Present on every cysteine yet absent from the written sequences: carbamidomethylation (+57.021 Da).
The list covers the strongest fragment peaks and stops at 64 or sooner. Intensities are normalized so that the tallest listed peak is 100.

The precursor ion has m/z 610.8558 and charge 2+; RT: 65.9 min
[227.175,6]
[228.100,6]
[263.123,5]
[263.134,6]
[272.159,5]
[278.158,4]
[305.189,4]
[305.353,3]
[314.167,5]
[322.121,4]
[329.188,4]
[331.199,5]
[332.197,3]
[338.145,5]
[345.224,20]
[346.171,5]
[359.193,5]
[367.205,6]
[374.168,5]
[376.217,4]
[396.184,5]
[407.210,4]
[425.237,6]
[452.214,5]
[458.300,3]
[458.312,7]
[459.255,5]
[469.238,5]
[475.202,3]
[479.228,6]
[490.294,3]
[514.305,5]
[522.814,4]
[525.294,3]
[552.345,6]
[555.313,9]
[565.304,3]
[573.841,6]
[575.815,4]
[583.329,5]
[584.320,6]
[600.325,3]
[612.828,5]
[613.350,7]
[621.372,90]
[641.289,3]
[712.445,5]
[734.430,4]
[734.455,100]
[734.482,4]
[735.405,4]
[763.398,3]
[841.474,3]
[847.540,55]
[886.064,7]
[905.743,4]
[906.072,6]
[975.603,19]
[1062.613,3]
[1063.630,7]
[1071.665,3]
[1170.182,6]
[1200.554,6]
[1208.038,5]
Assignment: GTSQILYIVAR (near certain, 99%)
Mods: none | Theoretical neutral mass: 1219.6925 Da | Error: +3.7 ppm | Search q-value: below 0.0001
Annotation:
m/z 227.175: int. IL
m/z 228.100: b3-H2O
m/z 345.224: y3
m/z 346.171: a4
m/z 374.168: b4
m/z 458.312: y4
m/z 469.238: b5-H2O
m/z 522.814: y9-H2O(2+)
m/z 621.372: y5
m/z 734.455: y6
m/z 735.405: a7
m/z 763.398: b7
m/z 847.540: y7
m/z 975.603: y8

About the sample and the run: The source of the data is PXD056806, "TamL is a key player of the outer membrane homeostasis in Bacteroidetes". The specimen is from Flavobacterium johnsoniae. Conditions of this sample: medium: CYE medium. The enzyme used for digestion was trypsin. Acquired on timsTOF Pro.